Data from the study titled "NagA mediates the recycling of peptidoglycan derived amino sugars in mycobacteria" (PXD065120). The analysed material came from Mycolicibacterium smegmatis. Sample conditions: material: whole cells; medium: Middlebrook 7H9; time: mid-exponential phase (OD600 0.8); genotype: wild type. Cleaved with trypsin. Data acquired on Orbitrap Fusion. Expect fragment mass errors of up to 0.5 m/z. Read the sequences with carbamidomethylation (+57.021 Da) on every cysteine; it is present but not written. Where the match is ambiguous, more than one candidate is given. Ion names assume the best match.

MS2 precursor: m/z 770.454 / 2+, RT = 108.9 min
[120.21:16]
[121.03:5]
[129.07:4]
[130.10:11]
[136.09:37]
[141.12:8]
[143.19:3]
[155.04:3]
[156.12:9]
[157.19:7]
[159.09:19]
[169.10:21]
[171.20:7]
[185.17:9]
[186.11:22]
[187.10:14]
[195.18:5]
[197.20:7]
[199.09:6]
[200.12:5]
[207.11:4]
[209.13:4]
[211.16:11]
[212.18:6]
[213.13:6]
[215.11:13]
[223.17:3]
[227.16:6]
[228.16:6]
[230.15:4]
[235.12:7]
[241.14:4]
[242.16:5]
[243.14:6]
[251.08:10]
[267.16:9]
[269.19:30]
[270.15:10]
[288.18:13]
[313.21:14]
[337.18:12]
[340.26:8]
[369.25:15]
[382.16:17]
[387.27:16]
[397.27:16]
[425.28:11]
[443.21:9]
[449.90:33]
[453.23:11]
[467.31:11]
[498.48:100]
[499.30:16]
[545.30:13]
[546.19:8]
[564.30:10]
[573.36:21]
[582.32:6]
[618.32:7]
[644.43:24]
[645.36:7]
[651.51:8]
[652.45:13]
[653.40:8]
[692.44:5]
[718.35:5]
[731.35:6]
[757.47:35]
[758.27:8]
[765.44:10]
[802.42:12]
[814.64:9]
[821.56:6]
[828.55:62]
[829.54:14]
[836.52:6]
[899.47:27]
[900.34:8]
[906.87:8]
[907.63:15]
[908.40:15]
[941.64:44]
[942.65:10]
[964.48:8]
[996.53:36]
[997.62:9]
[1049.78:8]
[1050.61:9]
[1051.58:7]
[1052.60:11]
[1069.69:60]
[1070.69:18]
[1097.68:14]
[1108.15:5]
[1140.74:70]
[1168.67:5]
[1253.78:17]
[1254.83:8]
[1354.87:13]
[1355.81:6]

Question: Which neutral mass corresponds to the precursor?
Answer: (m/z − 1.00728) × 2 = 1538.893 Da.

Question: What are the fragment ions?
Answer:
mz,ion
159.09,immonium W
169.10,b2-NH3
186.11,b2
269.19,b3-H2O
288.18,y2
369.25,y3-H2O
382.16,b4-H2O
387.27,y3
443.21,a5
453.23,b5-H2O
573.36,y4
582.32,b6-NH3
644.43,y5
645.36,y5 iso1
757.47,y6
765.44,b8-H2O
828.55,y7
829.54,y7 iso1
941.64,y8
942.65,y8 iso1
1052.60,y9-NH3
1069.69,y9
1070.69,y9 iso1
1140.74,y10
1253.78,y11
1254.83,y11 iso1
1354.87,y12
1355.81,y12 iso1

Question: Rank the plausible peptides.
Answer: GQTLAQLALAWVLR
Estimated probability: 0.99
Alternatives: nothing close

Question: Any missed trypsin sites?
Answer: The peptide contains none.

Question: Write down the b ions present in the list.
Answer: b2.